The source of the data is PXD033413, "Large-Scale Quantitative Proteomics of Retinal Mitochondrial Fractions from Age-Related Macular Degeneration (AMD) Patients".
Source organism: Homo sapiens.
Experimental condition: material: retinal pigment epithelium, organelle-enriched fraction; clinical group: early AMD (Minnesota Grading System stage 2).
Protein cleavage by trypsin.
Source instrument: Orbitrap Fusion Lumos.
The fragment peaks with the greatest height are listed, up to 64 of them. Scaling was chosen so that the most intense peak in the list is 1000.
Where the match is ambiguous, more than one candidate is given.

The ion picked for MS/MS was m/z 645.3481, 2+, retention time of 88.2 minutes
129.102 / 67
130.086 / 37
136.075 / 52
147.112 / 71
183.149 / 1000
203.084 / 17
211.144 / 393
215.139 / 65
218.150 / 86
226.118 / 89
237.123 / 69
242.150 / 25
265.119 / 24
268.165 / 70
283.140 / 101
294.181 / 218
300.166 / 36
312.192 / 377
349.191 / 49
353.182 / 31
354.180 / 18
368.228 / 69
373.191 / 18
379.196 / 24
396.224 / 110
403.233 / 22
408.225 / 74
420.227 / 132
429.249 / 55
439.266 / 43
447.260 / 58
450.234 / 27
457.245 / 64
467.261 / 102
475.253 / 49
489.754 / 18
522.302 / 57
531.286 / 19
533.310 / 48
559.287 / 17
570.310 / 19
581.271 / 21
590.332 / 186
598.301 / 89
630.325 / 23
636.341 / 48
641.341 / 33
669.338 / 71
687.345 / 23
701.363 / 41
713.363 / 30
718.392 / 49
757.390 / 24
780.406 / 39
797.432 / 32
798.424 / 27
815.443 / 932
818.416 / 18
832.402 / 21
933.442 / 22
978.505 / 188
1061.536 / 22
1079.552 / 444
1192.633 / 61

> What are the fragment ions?
y1+ +K: 147.11
y2+ +A: 218.15
y3+ +M: 349.19
y4+ +A: 420.23
y5+ +L: 533.31
y6+ +G: 590.33
y7+ +Q: 718.39
y8+ +P: 815.44
y8++: 408.23
y9+ +Y: 978.51
y9++: 489.75
y10+ +T: 1079.55
y11+ +I: 1192.63
b2+ +PI: 211.14
b3+ +T: 312.19
b4+ +Y: 475.25
b7+ +PQG: 757.39
y1-H2O+: 129.10
y1-NH3+: 130.09
y7-NH3+: 701.36
y8-NH3+: 798.42
y10-H2O+: 1061.54
b3-H2O+: 294.18
b4-H2O+: 457.25
a2+: 183.15
a4+: 447.26
precursor-H2O++: 636.34
internal AM: 203.08
internal IT: 215.14
internal PQ: 226.12
internal TY-CO: 237.12
internal GLA: 242.15
internal TY: 265.12
internal PQG: 283.14
internal GLAM: 373.19
internal PQGL: 396.22
internal PQGLA: 467.26
internal PQGLAM: 598.30
imm Y: 136.08

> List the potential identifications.
1. PITYPQGLAMAK | 0.99

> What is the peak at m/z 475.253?
Ion b4+ is the peak at m/z 475.253: the first 4 residues (PITY), charge 1+.

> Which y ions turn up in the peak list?
y1, y2, y3, y4, y5, y6, y7, y8, y9, y10 and y11.

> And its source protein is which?
Ras-related C3 botulinum toxin substrate 1 (RAC1, P63000), residues 136 to 147.

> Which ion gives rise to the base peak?
The ion a2+ accounts for m/z 183.149: the first 2 residues (PI), charge 1+, minus CO.